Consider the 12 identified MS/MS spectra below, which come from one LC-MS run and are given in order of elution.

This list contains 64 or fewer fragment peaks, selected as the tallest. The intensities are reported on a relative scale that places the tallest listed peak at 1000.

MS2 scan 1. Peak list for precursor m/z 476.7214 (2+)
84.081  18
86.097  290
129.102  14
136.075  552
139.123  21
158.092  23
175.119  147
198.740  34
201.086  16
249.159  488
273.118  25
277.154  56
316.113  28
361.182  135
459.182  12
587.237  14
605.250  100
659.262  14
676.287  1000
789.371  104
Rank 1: YIAEDADR, 0.99
Modifications: none
Residues the ladder does not order: E4-D5, A6-D7
Annotated peaks: 175.119 -> y1 | 361.182 -> y3 | 605.250 -> y5 | 676.287 -> y6 | 789.371 -> y7 | 277.154 -> b2 | 158.092 -> y1-NH3 | 273.118 -> y2-NH3 | 459.182 -> y4-NH3 | 587.237 -> y5-H2O | 659.262 -> y6-NH3 | 249.159 -> a2 | 201.086 -> AE internal | 316.113 -> AED internal | 86.097 -> imm L/I | 136.075 -> imm Y

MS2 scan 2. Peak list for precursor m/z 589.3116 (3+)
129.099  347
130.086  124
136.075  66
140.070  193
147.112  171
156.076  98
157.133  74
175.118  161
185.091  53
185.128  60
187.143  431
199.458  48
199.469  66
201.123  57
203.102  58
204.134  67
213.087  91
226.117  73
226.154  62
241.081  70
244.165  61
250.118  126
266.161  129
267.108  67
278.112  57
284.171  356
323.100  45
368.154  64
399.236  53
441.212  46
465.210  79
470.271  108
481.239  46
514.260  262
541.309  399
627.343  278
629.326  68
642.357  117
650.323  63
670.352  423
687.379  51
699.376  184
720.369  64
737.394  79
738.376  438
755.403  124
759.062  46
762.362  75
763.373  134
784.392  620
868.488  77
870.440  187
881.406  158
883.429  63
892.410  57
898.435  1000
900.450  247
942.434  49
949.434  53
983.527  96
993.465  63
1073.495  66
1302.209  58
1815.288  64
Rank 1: LREAAENNLQITEHK, 0.99
Modifications: none
Residues the ladder does not order: L1-E3, T12-E13
Annotated peaks: 147.112 -> y1 | 284.171 -> y2 | 514.260 -> y4 | 627.343 -> y5 | 755.403 -> y6 | 868.488 -> y7 | 399.236 -> b3 | 470.271 -> b4 | 541.309 -> b5 | 670.352 -> b6 | 784.392 -> b7 | 898.435 -> b8 | 130.086 -> y1-NH3 | 266.161 -> y2-H2O | 737.394 -> y6-H2O | 738.376 -> y6-NH3 | 881.406 -> b8-NH3 | 441.212 -> b8-NH3^2 | 642.357 -> a6 | 870.440 -> a8 | 267.108 -> EH internal | 368.154 -> TEH internal | 481.239 -> ITEH internal

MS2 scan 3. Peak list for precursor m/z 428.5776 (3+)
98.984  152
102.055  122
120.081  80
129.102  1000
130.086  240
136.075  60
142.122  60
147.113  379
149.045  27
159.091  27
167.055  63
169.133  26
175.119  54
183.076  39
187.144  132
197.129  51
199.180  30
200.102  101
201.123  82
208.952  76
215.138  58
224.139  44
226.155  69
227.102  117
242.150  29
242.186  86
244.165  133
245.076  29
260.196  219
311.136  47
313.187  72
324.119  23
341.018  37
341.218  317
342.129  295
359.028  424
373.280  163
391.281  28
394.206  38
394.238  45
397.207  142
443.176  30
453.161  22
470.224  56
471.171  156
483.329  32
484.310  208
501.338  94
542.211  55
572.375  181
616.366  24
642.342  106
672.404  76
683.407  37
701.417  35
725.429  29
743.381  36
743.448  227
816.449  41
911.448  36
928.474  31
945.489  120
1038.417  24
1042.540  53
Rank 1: LKPEDEAQLLK, 0.99
Modifications: none
Organism: Schistosoma mansoni
Residues the ladder does not order: L1-K2
Annotated peaks: 147.113 -> y1 | 260.196 -> y2 | 373.280 -> y3 | 187.144 -> y3^2 | 501.338 -> y4 | 572.375 -> y5 | 701.417 -> y6 | 816.449 -> y7 | 945.489 -> y8 | 1042.540 -> y9 | 242.186 -> b2 | 911.448 -> b8 | 129.102 -> y1-H2O | 130.086 -> y1-NH3 | 483.329 -> y4-H2O | 484.310 -> y4-NH3 | 683.407 -> y6-H2O | 313.187 -> AQL internal | 324.119 -> PED-H2O internal | 342.129 -> PED internal | 470.224 -> KPED internal | 471.171 -> PEDE internal | 542.211 -> PEDEA internal | 102.055 -> imm E

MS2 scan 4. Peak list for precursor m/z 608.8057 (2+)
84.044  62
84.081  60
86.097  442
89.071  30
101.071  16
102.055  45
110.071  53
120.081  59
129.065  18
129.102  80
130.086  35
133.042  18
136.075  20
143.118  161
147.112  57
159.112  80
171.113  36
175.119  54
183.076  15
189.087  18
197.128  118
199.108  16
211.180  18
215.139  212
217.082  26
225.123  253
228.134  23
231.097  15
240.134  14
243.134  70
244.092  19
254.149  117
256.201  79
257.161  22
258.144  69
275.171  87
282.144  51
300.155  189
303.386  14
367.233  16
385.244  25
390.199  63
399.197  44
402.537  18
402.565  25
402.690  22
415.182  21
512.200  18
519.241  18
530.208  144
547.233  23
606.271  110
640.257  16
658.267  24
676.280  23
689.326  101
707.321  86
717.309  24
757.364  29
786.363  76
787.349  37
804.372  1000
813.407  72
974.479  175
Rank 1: ELGLPTSEDQK, 0.99
Modifications: none
Organism: Schistosoma mansoni
Residues the ladder does not order: E1-L2
Annotated peaks: 147.112 -> y1 | 275.171 -> y2 | 390.199 -> y3 | 519.241 -> y4 | 606.271 -> y5 | 707.321 -> y6 | 804.372 -> y7 | 402.690 -> y7^2 | 974.479 -> y9 | 243.134 -> b2 | 300.155 -> b3 | 129.102 -> y1-H2O | 130.086 -> y1-NH3 | 257.161 -> y2-H2O | 258.144 -> y2-NH3 | 786.363 -> y7-H2O | 787.349 -> y7-NH3 | 225.123 -> b2-H2O | 282.144 -> b3-H2O | 102.055 -> a1 | 215.139 -> a2 | 143.118 -> LG-CO internal | 171.113 -> LG internal | 189.087 -> TS internal | 199.108 -> PT internal | 217.082 -> SE internal | 244.092 -> DQ internal | 415.182 -> PTSE internal | 530.208 -> PTSED internal | 658.267 -> PTSEDQ internal | 84.044 -> imm E-H2O | 84.081 -> imm K-NH3 | 86.097 -> imm L/I | 101.071 -> imm Q

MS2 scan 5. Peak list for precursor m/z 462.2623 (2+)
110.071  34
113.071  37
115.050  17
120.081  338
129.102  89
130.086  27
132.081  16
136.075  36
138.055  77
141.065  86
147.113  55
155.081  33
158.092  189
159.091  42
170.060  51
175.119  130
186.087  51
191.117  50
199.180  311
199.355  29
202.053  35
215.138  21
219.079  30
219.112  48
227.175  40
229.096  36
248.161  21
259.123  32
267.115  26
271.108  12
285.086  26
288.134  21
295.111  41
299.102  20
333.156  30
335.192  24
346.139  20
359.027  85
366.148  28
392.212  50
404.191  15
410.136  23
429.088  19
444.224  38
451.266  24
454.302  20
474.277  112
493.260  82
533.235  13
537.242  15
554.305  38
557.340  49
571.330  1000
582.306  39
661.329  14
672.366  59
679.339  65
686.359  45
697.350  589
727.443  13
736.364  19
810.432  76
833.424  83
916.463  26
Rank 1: LIGFTGSTK, 0.99
Modifications: none
Organism: Schistosoma mansoni
Residues the ladder does not order: G3-F4
Annotated peaks: 147.113 -> y1 | 248.161 -> y2 | 335.192 -> y3 | 392.212 -> y4 | 493.260 -> y5 | 697.350 -> y7 | 810.432 -> y8 | 227.175 -> b2 | 129.102 -> y1-H2O | 130.086 -> y1-NH3 | 679.339 -> y7-H2O | 571.330 -> b6-H2O | 199.180 -> a2 | 120.081 -> imm F
Likely co-fragmented peptide: NAFAM[+15.9949]FDPGNKR (3+), giving 175.119 -> y1 | 186.087 -> b2 | 333.156 -> b3 | 404.191 -> b4 | 474.277 -> y4 | 686.359 -> y6 | 833.424 -> y7

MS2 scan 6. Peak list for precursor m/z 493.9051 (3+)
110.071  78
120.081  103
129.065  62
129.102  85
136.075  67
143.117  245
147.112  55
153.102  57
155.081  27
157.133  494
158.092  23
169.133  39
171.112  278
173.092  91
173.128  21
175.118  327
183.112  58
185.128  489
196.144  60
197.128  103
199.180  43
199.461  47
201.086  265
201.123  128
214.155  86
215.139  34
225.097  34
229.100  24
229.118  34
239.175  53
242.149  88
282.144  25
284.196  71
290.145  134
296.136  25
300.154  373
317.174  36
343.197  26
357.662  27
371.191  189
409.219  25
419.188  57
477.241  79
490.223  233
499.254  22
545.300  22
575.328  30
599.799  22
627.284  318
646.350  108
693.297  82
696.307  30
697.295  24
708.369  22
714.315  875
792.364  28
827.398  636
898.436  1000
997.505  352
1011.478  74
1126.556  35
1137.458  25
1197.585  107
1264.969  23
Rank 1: QIPMAFVC[+57.0215]DKDR, 0.90
Modifications: carbamidomethylation on C8
Residues the ladder does not order: Q1-I2, P3-F6, C8-K10
Annotated peaks: 175.118 -> y1 | 290.145 -> y2 | 693.297 -> y5 | 792.364 -> y6 | 242.149 -> b2 | 158.092 -> y1-NH3 | 214.155 -> a2 | 120.081 -> imm F
Likely co-fragmented peptide: LAVAEVALSHAEDR (3+), giving 185.128 -> b2 | 284.196 -> b3 | 419.188 -> y3 | 490.223 -> y4 | 627.284 -> y5 | 714.315 -> y6 | 827.398 -> y7 | 898.436 -> y8 | 997.505 -> y9 | 1197.585 -> y11

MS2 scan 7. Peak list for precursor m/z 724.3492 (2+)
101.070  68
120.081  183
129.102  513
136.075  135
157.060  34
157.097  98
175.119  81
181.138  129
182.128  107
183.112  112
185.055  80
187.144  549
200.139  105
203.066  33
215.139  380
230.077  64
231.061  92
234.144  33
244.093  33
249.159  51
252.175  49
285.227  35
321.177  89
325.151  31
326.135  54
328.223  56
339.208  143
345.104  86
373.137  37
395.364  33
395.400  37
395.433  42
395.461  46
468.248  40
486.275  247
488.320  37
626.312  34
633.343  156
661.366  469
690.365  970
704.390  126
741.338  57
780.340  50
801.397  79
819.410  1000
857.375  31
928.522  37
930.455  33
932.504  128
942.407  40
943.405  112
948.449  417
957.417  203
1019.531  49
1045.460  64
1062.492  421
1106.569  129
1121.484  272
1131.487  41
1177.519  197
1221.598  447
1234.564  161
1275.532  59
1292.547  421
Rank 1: TLLYTDDSAFSSK, 0.99
Modifications: none
Organism: Schistosoma mansoni
Residues the ladder does not order: T1-L2, T5-D6, S8-A9, S12-K13
Annotated peaks: 234.144 -> y2 | 321.177 -> y3 | 468.248 -> y4 | 626.312 -> y6 | 741.338 -> y7 | 957.417 -> y9 | 215.139 -> b2 | 328.223 -> b3 | 129.102 -> y1-H2O | 187.144 -> a2 | 120.081 -> imm F | 136.075 -> imm Y

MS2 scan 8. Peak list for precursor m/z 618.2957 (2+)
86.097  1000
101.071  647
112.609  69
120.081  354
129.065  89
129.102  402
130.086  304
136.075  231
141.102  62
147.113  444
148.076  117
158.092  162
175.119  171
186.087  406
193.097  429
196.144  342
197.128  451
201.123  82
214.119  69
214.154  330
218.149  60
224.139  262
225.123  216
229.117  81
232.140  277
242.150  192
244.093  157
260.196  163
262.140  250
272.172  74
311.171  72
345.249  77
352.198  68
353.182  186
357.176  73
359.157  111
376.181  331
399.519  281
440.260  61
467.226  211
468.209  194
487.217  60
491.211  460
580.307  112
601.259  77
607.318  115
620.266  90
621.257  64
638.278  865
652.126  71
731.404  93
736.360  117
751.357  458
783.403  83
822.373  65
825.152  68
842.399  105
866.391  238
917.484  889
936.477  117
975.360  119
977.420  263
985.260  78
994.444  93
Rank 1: QLQDLFDNDK, 0.99
Modifications: none
Residues the ladder does not order: Q1-L2
Annotated peaks: 147.113 -> y1 | 262.140 -> y2 | 376.181 -> y3 | 491.211 -> y4 | 638.278 -> y5 | 751.357 -> y6 | 866.391 -> y7 | 994.444 -> y8 | 242.150 -> b2 | 129.102 -> y1-H2O | 130.086 -> y1-NH3 | 359.157 -> y3-NH3 | 620.266 -> y5-H2O | 621.257 -> y5-NH3 | 977.420 -> y8-NH3 | 224.139 -> b2-H2O | 225.123 -> b2-NH3 | 352.198 -> b3-H2O | 353.182 -> b3-NH3 | 467.226 -> b4-H2O | 468.209 -> b4-NH3 | 580.307 -> b5-H2O | 842.399 -> b7-H2O | 101.071 -> a1 | 214.154 -> a2 | 201.123 -> DL-CO internal | 229.117 -> DL internal | 244.093 -> QD internal | 357.176 -> LQD internal | 86.097 -> imm L/I | 120.081 -> imm F

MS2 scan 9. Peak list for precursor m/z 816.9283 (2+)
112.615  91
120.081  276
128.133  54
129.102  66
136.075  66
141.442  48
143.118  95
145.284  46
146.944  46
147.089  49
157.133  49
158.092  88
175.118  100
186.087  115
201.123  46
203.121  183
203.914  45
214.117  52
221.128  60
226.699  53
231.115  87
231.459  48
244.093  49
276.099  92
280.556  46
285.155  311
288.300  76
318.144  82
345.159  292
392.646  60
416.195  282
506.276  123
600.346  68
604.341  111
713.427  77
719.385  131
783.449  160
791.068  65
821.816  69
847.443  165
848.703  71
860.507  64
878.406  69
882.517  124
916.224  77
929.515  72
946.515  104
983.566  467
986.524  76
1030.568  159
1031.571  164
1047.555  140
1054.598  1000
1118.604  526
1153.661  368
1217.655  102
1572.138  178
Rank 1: MVNAVATVQNVIM[+15.9949]AR, 0.99
Modifications: oxidation on M13
Organism: Schistosoma mansoni
Residues the ladder does not order: M1-V2, N10-V11, I12-A14
Annotated peaks: 175.118 -> y1 | 506.276 -> y4 | 719.385 -> y6 | 847.443 -> y7 | 946.515 -> y8 | 1047.555 -> y9 | 1118.604 -> y10 | 1217.655 -> y11 | 231.115 -> b2 | 345.159 -> b3 | 416.195 -> b4 | 158.092 -> y1-NH3 | 783.449 -> y7-CH4SO | 882.517 -> y8-CH4SO | 983.566 -> y9-CH4SO | 1054.598 -> y10-CH4SO | 1153.661 -> y11-CH4SO | 203.121 -> a2 | 285.155 -> VNA internal

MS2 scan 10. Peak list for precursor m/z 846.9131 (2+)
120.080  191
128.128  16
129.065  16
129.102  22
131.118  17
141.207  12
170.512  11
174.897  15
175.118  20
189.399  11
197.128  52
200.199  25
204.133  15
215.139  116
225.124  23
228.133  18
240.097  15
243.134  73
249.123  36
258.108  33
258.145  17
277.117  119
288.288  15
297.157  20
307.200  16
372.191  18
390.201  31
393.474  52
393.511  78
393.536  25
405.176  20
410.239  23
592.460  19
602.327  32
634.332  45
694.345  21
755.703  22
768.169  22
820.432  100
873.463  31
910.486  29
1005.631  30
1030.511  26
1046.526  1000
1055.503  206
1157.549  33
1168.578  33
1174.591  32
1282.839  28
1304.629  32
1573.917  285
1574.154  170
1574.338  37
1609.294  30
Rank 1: EIFEQPESVLNTMR, 0.99
Modifications: none
Organism: Schistosoma mansoni
Residues the ladder does not order: E1-I2, P6-E7, S8-V9, L10-M13
Annotated peaks: 175.118 -> y1 | 634.332 -> y5 | 820.432 -> y7 | 1046.526 -> y9 | 1174.591 -> y10 | 243.134 -> b2 | 390.201 -> b3 | 1157.549 -> y10-NH3 | 225.124 -> b2-H2O | 372.191 -> b3-H2O | 215.139 -> a2 | 228.133 -> LN internal | 240.097 -> EQ-H2O internal | 249.123 -> FE-CO internal | 258.108 -> EQ internal | 277.117 -> FE internal | 405.176 -> FEQ internal | 120.080 -> imm F

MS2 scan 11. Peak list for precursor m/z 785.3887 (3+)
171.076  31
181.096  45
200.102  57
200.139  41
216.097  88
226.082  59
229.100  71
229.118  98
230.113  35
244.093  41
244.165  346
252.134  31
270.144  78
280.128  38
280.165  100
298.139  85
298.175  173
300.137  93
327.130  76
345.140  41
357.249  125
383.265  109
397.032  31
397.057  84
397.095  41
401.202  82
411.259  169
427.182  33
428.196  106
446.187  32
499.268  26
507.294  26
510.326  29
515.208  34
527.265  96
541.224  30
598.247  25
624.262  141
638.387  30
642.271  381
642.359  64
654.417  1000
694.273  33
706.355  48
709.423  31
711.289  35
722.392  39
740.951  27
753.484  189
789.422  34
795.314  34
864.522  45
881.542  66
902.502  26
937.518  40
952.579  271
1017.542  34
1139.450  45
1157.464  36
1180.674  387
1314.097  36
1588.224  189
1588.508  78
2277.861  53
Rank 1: [-17.0265]-QSVENTSTQTDPMAQVPTVLPK, 0.99
Modifications: cyclisation to pyroglutamate on the N-terminus
Residues the ladder does not order: Q1-V3, S7-D11, P12-M13, P17-V19, P21-K22
Annotated peaks: 244.165 -> y2 | 357.249 -> y3 | 654.417 -> y6 | 753.484 -> y7 | 881.542 -> y8 | 952.579 -> y9 | 1180.674 -> y11 | 298.139 -> b3 | 427.182 -> b4 | 541.224 -> b5 | 642.271 -> b6 | 864.522 -> y8-NH3 | 280.128 -> b3-H2O | 624.262 -> b6-H2O | 711.289 -> b7-H2O | 1157.464 -> b11-NH3 | 171.076 -> a2 | 270.144 -> a3 | 200.102 -> AQ internal | 216.097 -> NT internal | 226.082 -> EN-H2O internal | 229.100 -> PM internal | 229.118 -> VE internal | 230.113 -> TQ internal | 244.093 -> EN internal | 280.165 -> VPT-H2O internal | 298.175 -> VPT internal | 300.137 -> PMA internal | 327.130 -> ENT-H2O internal | 345.140 -> ENT internal | 411.259 -> PTVL internal | 428.196 -> PMAQ internal | 446.187 -> TQTD internal | 527.265 -> PMAQV internal

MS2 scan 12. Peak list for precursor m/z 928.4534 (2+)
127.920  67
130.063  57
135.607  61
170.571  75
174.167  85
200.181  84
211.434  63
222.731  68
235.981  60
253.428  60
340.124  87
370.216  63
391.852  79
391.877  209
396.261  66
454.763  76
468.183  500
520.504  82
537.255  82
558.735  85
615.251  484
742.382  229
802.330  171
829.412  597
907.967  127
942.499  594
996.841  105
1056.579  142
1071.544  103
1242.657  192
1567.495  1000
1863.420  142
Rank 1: [-17.0265]-QGGNQFWLLSPNNEIR, 0.90
Modifications: cyclisation to pyroglutamate on the N-terminus
Organism: Schistosoma mansoni
Residues the ladder does not order: Q1-N4, W7-L8, P11-R16
Annotated peaks: 742.382 -> y6 | 829.412 -> y7 | 942.499 -> y8 | 340.124 -> b4 | 468.183 -> b5 | 615.251 -> b6

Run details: This one is from Schistosoma mansoni. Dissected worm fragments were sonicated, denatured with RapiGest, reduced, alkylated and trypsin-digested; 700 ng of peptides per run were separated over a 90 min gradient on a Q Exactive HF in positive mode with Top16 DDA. Experimental condition: material: esophageal fragment of adult worm; time: adult, 45 days after mouse infection. Peptides were generated by digestion with trypsin. Instrument: Q Exactive HF.